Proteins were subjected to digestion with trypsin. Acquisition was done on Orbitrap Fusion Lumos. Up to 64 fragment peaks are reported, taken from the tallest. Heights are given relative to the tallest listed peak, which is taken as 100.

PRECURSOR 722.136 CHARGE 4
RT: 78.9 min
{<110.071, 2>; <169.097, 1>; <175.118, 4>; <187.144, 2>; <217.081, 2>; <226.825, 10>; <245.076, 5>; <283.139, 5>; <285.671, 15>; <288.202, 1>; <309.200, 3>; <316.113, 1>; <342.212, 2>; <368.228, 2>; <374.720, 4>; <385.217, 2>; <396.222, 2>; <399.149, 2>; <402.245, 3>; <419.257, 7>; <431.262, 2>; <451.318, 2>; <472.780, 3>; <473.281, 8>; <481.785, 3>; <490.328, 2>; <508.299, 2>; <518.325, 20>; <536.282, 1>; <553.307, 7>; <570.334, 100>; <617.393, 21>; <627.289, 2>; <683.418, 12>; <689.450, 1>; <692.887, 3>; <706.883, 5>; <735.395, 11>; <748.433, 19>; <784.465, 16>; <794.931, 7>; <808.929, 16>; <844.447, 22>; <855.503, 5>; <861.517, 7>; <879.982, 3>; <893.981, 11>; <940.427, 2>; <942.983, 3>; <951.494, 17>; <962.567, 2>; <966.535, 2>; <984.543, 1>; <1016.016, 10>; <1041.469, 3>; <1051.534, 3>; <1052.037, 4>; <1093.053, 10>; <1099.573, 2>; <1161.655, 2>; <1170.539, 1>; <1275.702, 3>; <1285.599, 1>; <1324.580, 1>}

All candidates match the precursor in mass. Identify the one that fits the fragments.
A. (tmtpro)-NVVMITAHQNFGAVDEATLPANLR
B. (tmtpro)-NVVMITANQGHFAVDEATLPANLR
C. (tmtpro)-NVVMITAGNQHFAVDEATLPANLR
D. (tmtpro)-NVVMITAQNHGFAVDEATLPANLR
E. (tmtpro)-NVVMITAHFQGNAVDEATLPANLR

Best fit: D
Matched fragment ions of the b and y series: 25 for A, 26 for B, 25 for C, 28 for D and 24 for E.

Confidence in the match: 0.99
Fragment matches:
H immonium 110.071
int(PA) 169.097
y1 175.118
int(DE-CO) 217.081
int(DE) 245.076
int(PAN) 283.139
y5++ 285.671
y2 288.202
int(DEA) 316.113
y6++ 342.212
y3-NH3 385.217
int(LPAN) 396.222
y3 402.245
b1 419.257
y4 473.281
a2 490.328
b2 518.325
y5-NH3 553.307
y5 570.334
b3 617.393
y6 683.418
b10++ 706.883
b11++ 735.395
b4 748.433
y7 784.465
b12++ 808.929
b13++ 844.447
y8 855.503
b5 861.517
b14++ 893.981
b15-NH3++ 942.983
b15++ 951.494
b6 962.567
y9-H2O 966.535
y9 984.543
b16++ 1016.016
b17++ 1051.534
b17++ M+1 1052.037
b18-H2O++ 1093.053
y10 1099.573
b8 1161.655
b9 1275.702